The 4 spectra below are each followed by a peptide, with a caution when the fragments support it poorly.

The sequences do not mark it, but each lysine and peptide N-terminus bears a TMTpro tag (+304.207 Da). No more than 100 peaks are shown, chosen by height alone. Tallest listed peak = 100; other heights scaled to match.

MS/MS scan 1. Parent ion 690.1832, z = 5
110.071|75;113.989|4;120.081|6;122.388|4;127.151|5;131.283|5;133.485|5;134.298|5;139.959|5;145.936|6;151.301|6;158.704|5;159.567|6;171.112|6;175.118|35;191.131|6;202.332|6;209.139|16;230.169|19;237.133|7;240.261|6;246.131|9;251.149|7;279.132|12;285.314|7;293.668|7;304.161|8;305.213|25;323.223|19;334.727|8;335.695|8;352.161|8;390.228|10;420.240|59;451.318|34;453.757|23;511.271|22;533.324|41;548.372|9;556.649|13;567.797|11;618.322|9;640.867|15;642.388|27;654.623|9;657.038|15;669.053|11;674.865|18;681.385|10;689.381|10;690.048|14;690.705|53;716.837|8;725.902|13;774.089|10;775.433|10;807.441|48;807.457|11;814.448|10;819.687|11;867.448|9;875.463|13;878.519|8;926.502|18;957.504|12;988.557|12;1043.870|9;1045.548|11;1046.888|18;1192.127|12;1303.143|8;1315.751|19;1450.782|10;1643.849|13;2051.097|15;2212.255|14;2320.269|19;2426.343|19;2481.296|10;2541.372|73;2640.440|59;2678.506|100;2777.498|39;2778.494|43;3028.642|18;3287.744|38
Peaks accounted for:
175.12,y_1 +R
1450.78,y_9
725.90,y_9^2
775.43,y_10^2 +V
2212.26,y_13 +KTE
2426.34,y_15 +VD
2541.37,y_16 +D
2640.44,y_17 +V
2777.50,y_18 +H
926.50,y_18^3
420.24,b_1 +D
533.32,b_2 +L
335.70,b_3^2 +H
807.44,b_4 +H
453.76,b_5^2 +V
511.27,b_6^2 +D
618.32,b_8^2 +VD
556.65,b_9^3 +K
567.80,y_6-NH3^2
642.39,a_3
209.14,internal-HV-CO
237.13,internal-HV
251.15,internal-LH
352.16,internal-HVD
110.07,immonium H
305.21,cleaved tag
2778.49,y_18 iso1
Best hit: DLHHVDVDKTEVSLVW[Dioxidation]NKPDR 80% or another sequence or form 20%
Observed mass: 3445.880 Da

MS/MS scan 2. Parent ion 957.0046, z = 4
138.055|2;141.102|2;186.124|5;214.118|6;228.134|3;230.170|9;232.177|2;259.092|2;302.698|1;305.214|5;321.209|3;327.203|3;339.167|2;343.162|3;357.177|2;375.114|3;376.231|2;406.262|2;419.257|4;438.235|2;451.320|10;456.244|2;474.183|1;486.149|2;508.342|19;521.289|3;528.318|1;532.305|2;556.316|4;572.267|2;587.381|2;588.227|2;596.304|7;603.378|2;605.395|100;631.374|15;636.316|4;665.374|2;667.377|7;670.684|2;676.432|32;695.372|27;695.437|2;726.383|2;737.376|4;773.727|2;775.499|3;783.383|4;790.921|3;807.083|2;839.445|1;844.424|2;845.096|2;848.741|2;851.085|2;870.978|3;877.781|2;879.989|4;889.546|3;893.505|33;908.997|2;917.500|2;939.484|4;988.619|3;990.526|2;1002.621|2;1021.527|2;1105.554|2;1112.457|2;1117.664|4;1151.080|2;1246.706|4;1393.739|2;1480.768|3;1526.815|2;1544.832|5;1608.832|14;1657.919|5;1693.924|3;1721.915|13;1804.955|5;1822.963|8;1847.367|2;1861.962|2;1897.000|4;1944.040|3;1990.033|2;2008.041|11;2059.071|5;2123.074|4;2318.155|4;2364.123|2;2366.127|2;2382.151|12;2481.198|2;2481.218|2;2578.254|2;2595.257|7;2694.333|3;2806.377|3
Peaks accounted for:
451.32,y_1 +K
508.34,y_2 +G
605.40,y_3 +P
676.43,y_4 +A
775.50,y_5 +V
889.55,y_6 +N
1002.62,y_7 +I
419.26,b_1 +N
556.32,b_2 +H
988.62,b_3 +K
1117.66,b_4 +E
1246.71,b_5 +E
1393.74,b_6 +M[Oxidation]
1480.77,b_7 +S
1608.83,b_8 +Q
1721.92,b_9 +L
1822.96,b_10 +T
2008.04,b_12 +GQ
2123.07,b_13 +N[Deamidated]
1105.55,b_14^2 +S
737.38,b_14^3
2382.15,b_16 +GD
2481.22,b_17 +V
2595.26,b_18 +N
2694.33,b_19 +V
587.38,y_3-H2O
1544.83,b_8-CH4SO
1657.92,b_9-CH4SO
1804.96,b_10-H2O
1861.96,b_11-H2O
1944.04,b_12-CH4SO
1990.03,b_12-H2O
2059.07,b_13-CH4SO
2318.16,b_16-CH4SO
2364.12,b_16-H2O
2578.25,b_18-NH3
528.32,a_2
1693.92,a_9
186.12,internal-VN-CO
214.12,internal-VN
228.13,internal-IN
259.09,internal-EE
327.20,internal-INV
339.17,internal-EIN-H2O
343.16,internal-NVE
357.18,internal-EIN
375.11,internal-N[Deamidated]SGD
456.24,internal-NVEI
305.21,cleaved tag
Best hit: NHKEEM[Oxidation]SQLTGQN[Deamidated]SGDVNVEINVAPGK 95%
Chemical formula: C143[13C]21H269N39[15N]6O56S
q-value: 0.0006
Observed mass: 3823.989 Da
Residues whose order the peaks leave open: G11-Q12, G15-D16

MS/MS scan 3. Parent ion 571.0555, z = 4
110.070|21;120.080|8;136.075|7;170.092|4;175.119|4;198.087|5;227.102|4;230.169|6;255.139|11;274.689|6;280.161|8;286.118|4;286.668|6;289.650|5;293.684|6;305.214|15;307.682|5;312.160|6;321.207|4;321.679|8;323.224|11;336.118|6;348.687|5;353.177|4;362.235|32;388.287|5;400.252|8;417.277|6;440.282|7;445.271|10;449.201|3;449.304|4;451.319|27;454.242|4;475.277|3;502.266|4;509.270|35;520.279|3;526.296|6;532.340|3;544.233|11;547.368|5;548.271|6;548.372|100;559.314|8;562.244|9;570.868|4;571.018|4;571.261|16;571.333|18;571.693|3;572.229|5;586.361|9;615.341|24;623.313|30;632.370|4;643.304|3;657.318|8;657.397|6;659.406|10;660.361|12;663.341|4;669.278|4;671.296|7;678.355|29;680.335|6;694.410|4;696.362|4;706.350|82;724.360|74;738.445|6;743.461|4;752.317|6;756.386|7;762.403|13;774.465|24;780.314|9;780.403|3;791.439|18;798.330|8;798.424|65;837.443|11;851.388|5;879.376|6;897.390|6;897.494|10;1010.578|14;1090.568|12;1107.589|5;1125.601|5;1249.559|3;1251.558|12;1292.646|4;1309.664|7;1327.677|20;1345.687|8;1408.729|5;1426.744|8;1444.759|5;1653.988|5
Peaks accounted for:
451.32,y_1 +K
548.37,y_2 +P
274.69,y_2^2
798.42,y_4 +PE[Cation:Al]
897.49,y_5 +V
1010.58,y_6 +L
1125.60,y_7 +D
1345.69,y_9 +GY
1444.76,y_10 +V
362.24,b_1 +G
509.27,b_2 +M[Oxidation]
623.31,b_3 +N
724.36,b_4 +T
837.44,b_5 +L
1107.59,y_7-H2O
1327.68,y_9-H2O
1426.74,y_10-H2O
445.27,b_2-CH4SO
559.31,b_3-CH4SO
660.36,b_4-CH4SO
706.35,b_4-H2O
696.36,a_4
336.12,internal-GYD
449.20,internal-GYDL
136.08,immonium Y
305.21,cleaved tag
Best hit: GM[Oxidation]NTLVGYDLVPEPK, carrying an aluminium ion in place of three protons (+23.958 Da) at an undetermined site 90%
Observed mass: 2280.193 Da

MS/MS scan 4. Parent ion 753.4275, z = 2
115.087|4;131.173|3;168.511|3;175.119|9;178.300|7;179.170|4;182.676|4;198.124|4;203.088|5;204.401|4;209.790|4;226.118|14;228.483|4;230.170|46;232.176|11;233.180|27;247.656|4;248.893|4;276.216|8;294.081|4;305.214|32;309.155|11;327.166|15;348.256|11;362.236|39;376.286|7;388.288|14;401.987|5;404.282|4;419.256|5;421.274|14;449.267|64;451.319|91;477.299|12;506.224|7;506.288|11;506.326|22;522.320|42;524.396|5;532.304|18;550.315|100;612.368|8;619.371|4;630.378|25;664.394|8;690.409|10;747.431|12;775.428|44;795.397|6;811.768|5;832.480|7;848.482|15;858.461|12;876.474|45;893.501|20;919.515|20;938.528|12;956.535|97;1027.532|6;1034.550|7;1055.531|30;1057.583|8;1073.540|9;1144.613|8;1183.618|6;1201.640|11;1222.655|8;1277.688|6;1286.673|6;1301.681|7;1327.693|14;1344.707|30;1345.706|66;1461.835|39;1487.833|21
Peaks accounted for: nothing assigned
Best hit: no reliable match
Observed mass: 1504.840 Da

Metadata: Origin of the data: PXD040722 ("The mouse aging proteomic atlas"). Origin (species): Mus musculus. Digestion: trypsin. The measurements were made on Orbitrap Fusion Lumos.